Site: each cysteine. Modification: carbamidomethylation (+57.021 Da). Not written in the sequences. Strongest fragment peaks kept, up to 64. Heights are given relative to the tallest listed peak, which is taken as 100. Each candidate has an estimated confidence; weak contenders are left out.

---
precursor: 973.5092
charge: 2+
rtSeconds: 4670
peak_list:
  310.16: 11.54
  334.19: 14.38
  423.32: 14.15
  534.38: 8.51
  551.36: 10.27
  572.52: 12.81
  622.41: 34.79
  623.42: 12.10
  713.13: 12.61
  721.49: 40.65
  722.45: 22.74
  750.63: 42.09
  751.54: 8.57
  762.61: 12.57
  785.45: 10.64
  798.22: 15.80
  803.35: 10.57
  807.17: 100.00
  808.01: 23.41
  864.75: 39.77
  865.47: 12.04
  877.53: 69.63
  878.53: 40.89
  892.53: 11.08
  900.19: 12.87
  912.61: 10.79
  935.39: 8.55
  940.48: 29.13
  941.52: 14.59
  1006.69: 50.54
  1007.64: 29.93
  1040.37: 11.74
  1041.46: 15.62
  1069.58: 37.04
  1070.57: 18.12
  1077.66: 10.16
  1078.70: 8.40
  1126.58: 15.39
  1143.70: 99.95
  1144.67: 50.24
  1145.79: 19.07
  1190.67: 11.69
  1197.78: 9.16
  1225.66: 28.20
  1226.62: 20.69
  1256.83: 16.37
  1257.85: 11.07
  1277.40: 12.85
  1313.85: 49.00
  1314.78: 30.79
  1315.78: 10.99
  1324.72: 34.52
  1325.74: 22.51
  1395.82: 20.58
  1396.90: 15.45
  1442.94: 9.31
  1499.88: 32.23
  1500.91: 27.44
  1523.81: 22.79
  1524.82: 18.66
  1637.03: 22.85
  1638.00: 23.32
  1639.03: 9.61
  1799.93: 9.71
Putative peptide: FADIGEGLHEGVVAQIYK
Match probability: 0.99
Lower-ranked matches: nothing close
Modifications: none
Monoisotopic mass: 1944.9945 Da
Bonds covered: 17 of 17
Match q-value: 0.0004
Taxon: Mesomycoplasma hyopneumoniae
Residues whose order the peaks leave open: none
Assignments:
- 310.16: y2
- 334.19: b3
- 423.32: y3
- 534.38: y4-17
- 551.36: y4
- 572.52: y10^2
- 622.41: y5
- 623.42: y5 M+1
- 713.13: y13-18^2
- 721.49: y6
- 722.45: y6 M+1
- 750.63: y14^2
- 762.61: b15^2
- 785.45: b8-18
- 803.35: b8
- 807.17: y15^2
- 864.75: y16^2
- 877.53: y8
- 878.53: y8 M+1
- 900.19: y17^2
- 940.48: b9
- 941.52: b9 M+1
- 1006.69: y9
- 1007.64: y9 M+1
- 1069.58: b10
- 1070.57: b10 M+1
- 1126.58: b11
- 1143.70: y10
- 1144.67: y10 M+1
- 1225.66: b12
- 1226.62: b12 M+1
- 1256.83: y11
- 1257.85: y11 M+1
- 1313.85: y12
- 1314.78: y12 M+1
- 1324.72: b13
- 1325.74: b13 M+1
- 1395.82: b14
- 1396.90: b14 M+1
- 1442.94: y13
- 1499.88: y14
- 1500.91: y14 M+1
- 1523.81: b15
- 1524.82: b15 M+1
- 1637.03: b16
- 1638.00: b16 M+1
- 1799.93: b17

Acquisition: The study covers Mesomycoplasma hyopneumoniae 232 and Mycoplasma feriruminatoris. Experimental condition: strain: 232; material: cells; medium: Hayflick medium without glucose with 0.5% sodium pyruvate; time: 48 h growth. Proteins were digested with trypsin. The peptide ions were fragmented by CID; the mass spectrometer was LTQ Orbitrap Velos. Fragments were measured at unit resolution, so match them within 0.5 m/z.